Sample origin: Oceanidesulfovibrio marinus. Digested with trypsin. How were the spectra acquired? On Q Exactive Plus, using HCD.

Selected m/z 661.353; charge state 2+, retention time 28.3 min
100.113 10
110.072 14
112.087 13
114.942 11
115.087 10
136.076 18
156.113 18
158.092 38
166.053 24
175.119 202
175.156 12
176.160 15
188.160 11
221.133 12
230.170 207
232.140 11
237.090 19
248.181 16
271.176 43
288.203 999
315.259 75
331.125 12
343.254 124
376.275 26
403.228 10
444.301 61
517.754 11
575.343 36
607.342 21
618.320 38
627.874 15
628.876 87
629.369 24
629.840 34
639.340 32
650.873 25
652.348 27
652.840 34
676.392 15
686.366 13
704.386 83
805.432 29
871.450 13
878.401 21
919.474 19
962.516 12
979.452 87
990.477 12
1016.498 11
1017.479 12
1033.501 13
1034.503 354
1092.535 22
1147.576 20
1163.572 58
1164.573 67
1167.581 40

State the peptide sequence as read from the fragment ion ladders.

Precursor m/z 661.353, charge 2+, neutral mass 1320.691 Da.

Take water plus a proton (19.018) as the start and read the y series from the C-terminus:
y1 175.119: +156.101 = R
y2 288.203: +113.084 = L/I
y3 403.228: +115.025 = D
y5 618.320: +215.092 = possibly N + T, or Q + S (order not shown)
y7 878.401: +260.081 = possibly E + M (order not shown)
y8 979.452: +101.051 = T
Delta mass, final y ion to intact peptide (MH+): 342.25 = L/I with the terminal +229.16

Stepping through the b ions from the N-terminus, beginning from a proton (1.007):
b1 343.254: +342.247 = L/I with the terminal +229.16
b2 444.301: +101.047 = T
b3 575.343: +131.042 = M
b4 704.386: +129.043 = E
b5 805.432: +101.046 = T
b6 919.474: +114.042 = N
b7 1034.503: +115.029 = D
b8 1147.576: +113.073 = L/I
What remains between the final b ion and the whole peptide (MH+, less water)? 156.11 = R

Sequence matched: [+229.1629]-ITMETNDLR (theoretical mass 1320.691 Da). Telling L from I takes more than these masses.

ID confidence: confident
Explained peaks: 112.087 is immonium R-17, 158.092 is y1-17, 175.119 is y1, 230.170 is whole tag, 271.176 is y2-17, 288.203 is y2, 315.259 is a1, 331.125 is internal TND, 343.254 is b1, 403.228 is y3, 444.301 is b2, 575.343 is b3, 618.320 is y5, 652.348 is precursor-18^2+, 652.840 is precursor-17^2+, 676.392 is a4, 704.386 is b4, 805.432 is b5, 878.401 is y7, 919.474 is b6, 979.452 is y8, 1016.498 is b7-18, 1017.479 is b7-17, 1034.503 is b7, 1147.576 is b8